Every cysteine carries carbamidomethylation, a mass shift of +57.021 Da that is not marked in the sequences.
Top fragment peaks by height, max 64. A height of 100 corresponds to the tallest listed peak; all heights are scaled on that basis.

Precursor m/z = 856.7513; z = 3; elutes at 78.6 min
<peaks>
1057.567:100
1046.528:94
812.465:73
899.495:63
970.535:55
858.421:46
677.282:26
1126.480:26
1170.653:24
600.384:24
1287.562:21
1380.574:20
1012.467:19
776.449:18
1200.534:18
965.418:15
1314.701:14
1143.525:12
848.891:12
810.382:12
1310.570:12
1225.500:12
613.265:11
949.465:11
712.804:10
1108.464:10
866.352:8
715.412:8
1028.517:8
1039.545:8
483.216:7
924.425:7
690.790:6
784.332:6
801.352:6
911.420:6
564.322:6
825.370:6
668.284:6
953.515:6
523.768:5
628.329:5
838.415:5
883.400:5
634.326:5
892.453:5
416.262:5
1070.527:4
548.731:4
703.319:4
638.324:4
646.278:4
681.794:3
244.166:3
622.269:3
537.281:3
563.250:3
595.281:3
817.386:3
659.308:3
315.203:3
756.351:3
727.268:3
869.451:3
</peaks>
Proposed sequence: ASQIHTGNDSDQGSLSASPDALQLR
Conf.: 99%
Precursor error: +4.2 ppm | Explained intensity: 47% | Measured neutral mass: 2567.232 Da
Assignments: 416.262: y3 | 537.281: b5 | 600.384: y5 | 638.324: b6 | 690.790: b14-H2O 2+ | 715.412: y6 | 812.465: y7 | 899.495: y8 | 924.425: b9 | 953.515: y9-NH3 | 970.535: y9 | 1057.567: y10 | 1108.464: b11-H2O | 1126.480: b11 | 1170.653: y11 | 1314.701: y13 | 1380.574: b14-H2O
Probably co-isolated: SVEM[Oxidation]HHEVMEQAVPGDNVGFNVK, charge 3, m/z 857.07; its peaks: 866.352: b7 | 892.453: y8 | 965.418: b8 | 1046.528: y10 | 1225.500: b10

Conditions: Organisms in this study: Homo sapiens and Toxoplasma gondii RH. Experimental condition: strain: RH AP2XII-1 mAID / AP2XI-2 mAID; material: infected human foreskin fibroblast cells; genotype: AP2XII-1 and AP2XI-2 conditional double knockdown (auxin-inducible degron); treatment: indole-3-acetic acid (AP2 depletion); time: 48 h; medium: DMEM with 10% fetal bovine serum. Digested with trypsin. The data come from Q Exactive HF.